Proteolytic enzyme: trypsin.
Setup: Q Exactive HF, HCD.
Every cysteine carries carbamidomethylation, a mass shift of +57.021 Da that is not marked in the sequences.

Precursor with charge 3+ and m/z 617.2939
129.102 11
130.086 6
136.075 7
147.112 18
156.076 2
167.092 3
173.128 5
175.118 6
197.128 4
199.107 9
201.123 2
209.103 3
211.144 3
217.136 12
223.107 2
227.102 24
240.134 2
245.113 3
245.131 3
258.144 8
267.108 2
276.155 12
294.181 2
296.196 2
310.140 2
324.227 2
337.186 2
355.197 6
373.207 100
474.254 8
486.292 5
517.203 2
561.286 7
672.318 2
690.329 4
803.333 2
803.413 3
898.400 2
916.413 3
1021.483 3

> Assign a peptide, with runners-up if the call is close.
LSYEHAQSMIESPTEK (prob. 0.98)

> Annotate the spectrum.
129.102 y1-H2O
130.086 y1-NH3
136.075 immonium Y
147.112 y1
173.128 a2
201.123 b2
258.144 y2-H2O
276.155 y2
474.254 y4
517.203 int. SYEH
561.286 y5
672.318 y6-H2O
690.329 y6
803.413 y7
898.400 b8-H2O
916.413 b8
1021.483 y9

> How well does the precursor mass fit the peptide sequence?
Error +1.9 ppm vs. calculated m/z 617.2927.